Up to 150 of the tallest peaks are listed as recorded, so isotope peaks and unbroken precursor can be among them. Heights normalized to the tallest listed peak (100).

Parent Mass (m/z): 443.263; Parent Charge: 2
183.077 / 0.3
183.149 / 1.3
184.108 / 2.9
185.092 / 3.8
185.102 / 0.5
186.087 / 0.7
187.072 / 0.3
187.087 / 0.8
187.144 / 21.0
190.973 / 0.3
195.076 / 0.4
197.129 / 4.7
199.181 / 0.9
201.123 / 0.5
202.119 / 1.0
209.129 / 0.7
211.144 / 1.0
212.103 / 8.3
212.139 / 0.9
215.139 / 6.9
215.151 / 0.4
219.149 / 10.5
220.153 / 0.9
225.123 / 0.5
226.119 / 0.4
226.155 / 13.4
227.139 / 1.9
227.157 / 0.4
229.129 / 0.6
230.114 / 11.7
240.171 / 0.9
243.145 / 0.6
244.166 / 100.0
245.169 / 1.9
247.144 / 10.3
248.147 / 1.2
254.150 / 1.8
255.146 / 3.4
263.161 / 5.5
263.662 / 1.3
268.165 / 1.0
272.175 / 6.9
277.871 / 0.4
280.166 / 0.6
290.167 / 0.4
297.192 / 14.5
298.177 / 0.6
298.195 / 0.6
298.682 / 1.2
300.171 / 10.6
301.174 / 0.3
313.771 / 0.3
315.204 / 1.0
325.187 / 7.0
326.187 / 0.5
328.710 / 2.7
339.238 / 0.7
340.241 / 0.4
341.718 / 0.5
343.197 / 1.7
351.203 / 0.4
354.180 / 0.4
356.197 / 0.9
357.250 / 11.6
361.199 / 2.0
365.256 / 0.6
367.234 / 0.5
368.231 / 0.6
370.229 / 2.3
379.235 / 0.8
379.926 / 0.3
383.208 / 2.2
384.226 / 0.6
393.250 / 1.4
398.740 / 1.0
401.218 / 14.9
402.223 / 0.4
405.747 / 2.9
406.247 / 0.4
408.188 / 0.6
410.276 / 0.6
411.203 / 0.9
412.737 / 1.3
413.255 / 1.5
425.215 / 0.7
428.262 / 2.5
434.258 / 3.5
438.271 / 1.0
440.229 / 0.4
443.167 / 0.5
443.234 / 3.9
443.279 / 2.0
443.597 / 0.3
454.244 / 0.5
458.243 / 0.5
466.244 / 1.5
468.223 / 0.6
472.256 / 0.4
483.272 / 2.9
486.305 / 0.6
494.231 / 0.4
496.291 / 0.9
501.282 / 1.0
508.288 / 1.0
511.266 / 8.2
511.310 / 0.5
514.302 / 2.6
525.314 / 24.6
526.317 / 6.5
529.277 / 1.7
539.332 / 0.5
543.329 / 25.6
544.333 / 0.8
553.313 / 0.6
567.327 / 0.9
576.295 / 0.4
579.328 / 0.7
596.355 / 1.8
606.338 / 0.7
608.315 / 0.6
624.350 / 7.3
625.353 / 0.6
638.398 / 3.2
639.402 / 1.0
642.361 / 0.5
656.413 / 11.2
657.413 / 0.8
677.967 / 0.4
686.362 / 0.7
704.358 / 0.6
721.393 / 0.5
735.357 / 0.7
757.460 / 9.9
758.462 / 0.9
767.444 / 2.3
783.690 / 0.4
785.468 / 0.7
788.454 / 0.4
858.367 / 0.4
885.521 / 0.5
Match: GATLWIPK [very strong]
PTMs: none | Elemental formula: C43H68N10O10 | Calculated monoisotopic mass: 884.5120 Da | Source protein: Fatty acid synthase subunit alpha (CTHT_0037740, G0S866) | Location: 1140-1147 | Observed mass: 884.511 Da | Order not shown by the fragments: G1-A2, P7-K8
Peaks accounted for: 183.149 (internal IP-CO), 187.144 (internal TL-CO), 197.129 (internal TL-H2O), 202.119 (a3), 211.144 (internal IP), 212.103 (b3-H2O), 215.139 (internal TL), 226.155 (y2-H2O), 227.139 (y2-NH3), 227.157 (y2-H2O 13C), 230.114 (b3), 244.166 (y2), 245.169 (y2 13C), 272.175 (internal LW-CO), 300.171 (internal LW), 301.174 (internal LW 13C), 315.204 (a4), 325.187 (b4-H2O), 326.187 (b4-H2O 13C), 328.710 (y5^2+), 339.238 (y3-H2O), 343.197 (b4), 357.250 (y3), 370.229 (y6-H2O^2+), 379.235 (y6^2+), 383.208 (internal TLW-H2O), 401.218 (internal TLW), 402.223 (internal TLW 13C), 405.747 (y7-H2O^2+), 406.247 (y7-H2O^2+ 13C), 413.255 (internal LWI), 434.258 (parent-H2O^2+), 472.256 (internal ATLW), 501.282 (a5), 511.266 (b5-H2O), 514.302 (internal TLWI), 529.277 (b5), 543.329 (y4), 544.333 (y4 13C), 624.350 (b6-H2O), 625.353 (b6-H2O 13C), 642.361 (b6), 656.413 (y5), 657.413 (y5 13C), 757.460 (y6), 758.462 (y6 13C), 885.521 (parent)

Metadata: Organism: Thermochaetoides thermophila. Proteins were cut into peptides with trypsin. Fragmentation was carried out by HCD, with Orbitrap Fusion Lumos as the instrument.